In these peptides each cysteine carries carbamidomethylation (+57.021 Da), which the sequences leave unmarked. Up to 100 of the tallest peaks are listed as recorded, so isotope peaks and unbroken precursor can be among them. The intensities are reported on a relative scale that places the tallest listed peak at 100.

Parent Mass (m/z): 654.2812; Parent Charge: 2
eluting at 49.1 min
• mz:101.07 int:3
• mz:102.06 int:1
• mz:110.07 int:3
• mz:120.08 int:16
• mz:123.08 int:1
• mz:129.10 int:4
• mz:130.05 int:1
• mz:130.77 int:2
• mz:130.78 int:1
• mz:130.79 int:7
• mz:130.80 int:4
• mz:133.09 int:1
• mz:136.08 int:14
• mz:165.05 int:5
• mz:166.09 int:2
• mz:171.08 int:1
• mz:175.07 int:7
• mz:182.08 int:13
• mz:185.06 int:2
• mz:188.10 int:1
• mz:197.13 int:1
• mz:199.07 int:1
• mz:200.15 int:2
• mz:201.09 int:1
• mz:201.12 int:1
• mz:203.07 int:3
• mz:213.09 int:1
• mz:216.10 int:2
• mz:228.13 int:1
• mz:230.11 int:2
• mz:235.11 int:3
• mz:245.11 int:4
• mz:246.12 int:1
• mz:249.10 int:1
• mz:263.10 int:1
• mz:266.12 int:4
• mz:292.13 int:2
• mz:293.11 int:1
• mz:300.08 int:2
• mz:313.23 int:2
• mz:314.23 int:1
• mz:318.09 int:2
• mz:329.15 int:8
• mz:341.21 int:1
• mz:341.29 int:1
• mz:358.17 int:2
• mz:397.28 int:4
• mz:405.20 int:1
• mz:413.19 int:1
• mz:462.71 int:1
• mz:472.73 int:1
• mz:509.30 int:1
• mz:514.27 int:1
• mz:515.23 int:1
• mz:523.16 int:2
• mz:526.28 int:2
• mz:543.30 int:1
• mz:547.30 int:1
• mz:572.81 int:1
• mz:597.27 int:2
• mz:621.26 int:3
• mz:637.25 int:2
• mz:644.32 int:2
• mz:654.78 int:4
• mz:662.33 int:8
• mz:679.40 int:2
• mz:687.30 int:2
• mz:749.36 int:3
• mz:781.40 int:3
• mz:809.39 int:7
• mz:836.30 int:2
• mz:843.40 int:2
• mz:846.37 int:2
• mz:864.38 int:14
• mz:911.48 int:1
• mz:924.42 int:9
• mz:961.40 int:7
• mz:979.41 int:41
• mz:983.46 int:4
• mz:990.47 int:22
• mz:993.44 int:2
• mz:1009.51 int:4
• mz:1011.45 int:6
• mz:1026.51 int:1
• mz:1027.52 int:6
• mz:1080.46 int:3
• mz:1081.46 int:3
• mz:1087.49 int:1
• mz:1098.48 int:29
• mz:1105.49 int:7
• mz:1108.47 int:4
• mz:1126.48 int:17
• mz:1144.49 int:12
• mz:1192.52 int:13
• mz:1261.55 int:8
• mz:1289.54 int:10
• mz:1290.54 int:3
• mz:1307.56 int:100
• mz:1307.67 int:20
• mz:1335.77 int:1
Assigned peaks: 182.08 -> y1; 329.15 -> y2; 687.30 -> y5; 843.40 -> y6; 990.47 -> y7; 1105.49 -> y8; 1192.52 -> y9; 203.07 -> b2; 318.09 -> b3; 621.26 -> b5; 749.36 -> b6; 864.38 -> b7; 979.41 -> b8; 1126.48 -> b9; 413.19 -> y6-H2O++; 1087.49 -> y8-H2O; 185.06 -> b2-H2O; 300.08 -> b3-H2O; 846.37 -> b7-H2O; 961.40 -> b8-H2O; 1108.47 -> b9-H2O; 175.07 -> a2; 1098.48 -> a9; 1307.56 -> parent; 547.30 -> internal-DFRK; 120.08 -> imm(F); 136.08 -> imm(Y)
Potential peptides:
#1 DSDFRKDDFY (99%)
Modified residues: none
Formula: C58H78N14O21
Calculated monoisotopic mass: 1306.5466 Da
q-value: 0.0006
Protein match: Vezatin (VEZT, Q9HBM0)
Location: 553-562
Species: Homo sapiens
Neutral mass: 1306.548 Da
Residues the ladder does not order: none

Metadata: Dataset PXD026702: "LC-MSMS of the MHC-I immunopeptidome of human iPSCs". Sample: Homo sapiens. Protease digestion: not performed. The instrument was Q Exactive HF.